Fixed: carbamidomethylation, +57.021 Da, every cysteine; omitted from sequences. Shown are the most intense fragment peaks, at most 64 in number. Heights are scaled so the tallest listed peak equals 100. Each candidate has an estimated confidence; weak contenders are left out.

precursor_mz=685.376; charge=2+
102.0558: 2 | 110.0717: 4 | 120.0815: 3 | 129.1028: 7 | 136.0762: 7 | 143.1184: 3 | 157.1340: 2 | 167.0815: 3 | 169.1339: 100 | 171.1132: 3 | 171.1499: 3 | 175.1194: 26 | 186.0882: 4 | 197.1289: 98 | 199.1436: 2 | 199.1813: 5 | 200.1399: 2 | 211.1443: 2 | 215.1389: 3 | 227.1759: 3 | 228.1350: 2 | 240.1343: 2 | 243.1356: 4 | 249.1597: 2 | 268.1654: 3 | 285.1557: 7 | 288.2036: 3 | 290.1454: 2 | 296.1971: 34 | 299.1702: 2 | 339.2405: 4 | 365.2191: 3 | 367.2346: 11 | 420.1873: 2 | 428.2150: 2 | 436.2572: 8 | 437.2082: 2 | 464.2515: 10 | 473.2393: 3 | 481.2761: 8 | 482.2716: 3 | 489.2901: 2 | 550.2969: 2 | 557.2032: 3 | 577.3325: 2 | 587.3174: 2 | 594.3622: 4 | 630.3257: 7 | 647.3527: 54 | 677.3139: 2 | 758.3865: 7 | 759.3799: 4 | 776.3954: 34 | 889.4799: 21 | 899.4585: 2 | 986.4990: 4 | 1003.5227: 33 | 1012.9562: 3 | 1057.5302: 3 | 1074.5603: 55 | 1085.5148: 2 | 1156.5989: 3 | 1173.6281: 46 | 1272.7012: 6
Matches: {"PVVANIEPLFDR": "99%"}
PTMs: none; Molecular formula: C63H100N16O18; Intensity explained: 90%; Cleavages seen: 10 of 11; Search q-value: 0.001; Source protein: Prolyl hydroxylase EGLN2 (EGLN2, Q96KS0); Position in protein: 335-346; Order not fixed by the main ion series: L9-F10
Fragment matches:
Imm-E 102.06
Imm-F 120.08
internal VA-28 143.12
a2 169.13
internal VA 171.11
internal VV-28 171.15
y1 175.12
internal AN 186.09
b2 197.13
internal VV 199.14
internal NI-28 200.14
internal PL 211.14
internal IE-28 215.14
internal NI 228.14
internal IE 243.14
internal VAN 285.16
y2 290.15
b3 296.20
internal ANI 299.17
a4 339.24
b4 367.23
y3-17 420.19
internal ANIE 428.22
b5-17 464.25
internal PLFD 473.24
b5 481.28
y4 550.30
b6-17 577.33
y10^2+ 587.32
b6 594.36
y5-17 630.33
y5 647.35
y6-18 758.39
y6 776.40
y7 889.48
y8-17 986.50
y8 1003.52
y9-17 1057.53
y9 1074.56
y10-17 1156.60
y10 1173.63
y11 1272.70

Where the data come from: Material from Homo sapiens was analysed. Sample conditions: material: cell lysate GST pull-down; extract: GST affinity purification, tryptic peptides. The digest was prepared with trypsin. Acquisition details: instrument Q Exactive, fragmentation HCD.